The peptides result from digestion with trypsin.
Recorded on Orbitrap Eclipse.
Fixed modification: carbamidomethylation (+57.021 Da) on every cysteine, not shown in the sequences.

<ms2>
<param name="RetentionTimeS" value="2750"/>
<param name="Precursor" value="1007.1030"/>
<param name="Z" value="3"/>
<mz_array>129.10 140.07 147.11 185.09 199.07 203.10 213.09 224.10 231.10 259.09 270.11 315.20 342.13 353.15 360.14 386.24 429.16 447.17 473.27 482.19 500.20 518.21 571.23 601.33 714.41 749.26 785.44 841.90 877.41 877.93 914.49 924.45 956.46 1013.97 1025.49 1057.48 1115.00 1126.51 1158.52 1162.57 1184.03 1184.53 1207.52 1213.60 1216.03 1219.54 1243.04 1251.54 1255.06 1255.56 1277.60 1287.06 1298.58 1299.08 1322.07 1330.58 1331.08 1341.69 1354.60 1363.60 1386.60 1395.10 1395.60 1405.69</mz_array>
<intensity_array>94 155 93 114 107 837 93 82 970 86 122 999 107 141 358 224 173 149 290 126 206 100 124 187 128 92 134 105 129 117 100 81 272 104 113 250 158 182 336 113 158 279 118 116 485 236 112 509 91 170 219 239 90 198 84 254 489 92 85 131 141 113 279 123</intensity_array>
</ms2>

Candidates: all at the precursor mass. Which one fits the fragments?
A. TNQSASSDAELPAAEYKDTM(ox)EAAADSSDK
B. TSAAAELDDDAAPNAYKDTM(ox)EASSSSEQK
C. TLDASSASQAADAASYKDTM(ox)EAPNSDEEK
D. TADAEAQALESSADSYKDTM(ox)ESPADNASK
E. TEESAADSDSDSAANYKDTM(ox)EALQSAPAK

Candidate E, TEESAADSDSDSAANYKDTM(ox)EALQSAPAK.

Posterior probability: 99%
Peak identities:
- y1-H2O, 129.10
- y1, 147.11
- a2, 203.10
- b2-H2O, 213.09
- b2, 231.10
- internal EE, 259.09
- y3, 315.20
- b3-H2O, 342.13
- b3, 360.14
- y4, 386.24
- b4-H2O, 429.16
- b4, 447.17
- y5, 473.27
- b5-H2O, 500.20
- b5, 518.21
- b6-H2O, 571.23
- y6, 601.33
- y7, 714.41
- y8, 785.44
- y15^2, 841.90
- y16^2, 877.41
- y9, 914.49
- y18-CH4SO^2, 924.45
- y18^2, 956.46
- y19^2, 1013.97
- y20-CH4SO^2, 1025.49
- y20^2, 1057.48
- y21^2, 1115.00
- y22-CH4SO^2, 1126.51
- y22^2, 1158.52
- y11, 1162.57
- y23-CH4SO^2, 1184.03
- y23-CH4SO^2 M+1, 1184.53
- y23-NH3^2, 1207.52
- y12-CH4SO, 1213.60
- y23^2, 1216.03
- y24-CH4SO^2, 1219.54
- y24-NH3^2, 1243.04
- y24^2, 1251.54
- y25-CH4SO^2, 1255.06
- y25-CH4SO^2 M+1, 1255.56
- y12, 1277.60
- y25^2, 1287.06
- y26-CH4SO^2, 1298.58
- y26-CH4SO^2 M+1, 1299.08
- y26-NH3^2, 1322.07
- y26^2, 1330.58
- y26^2 M+1, 1331.08
- y13-CH4SO, 1341.69
- y27-NH3^2, 1386.60
- y27^2, 1395.10
- y27^2 M+1, 1395.60
- y13, 1405.69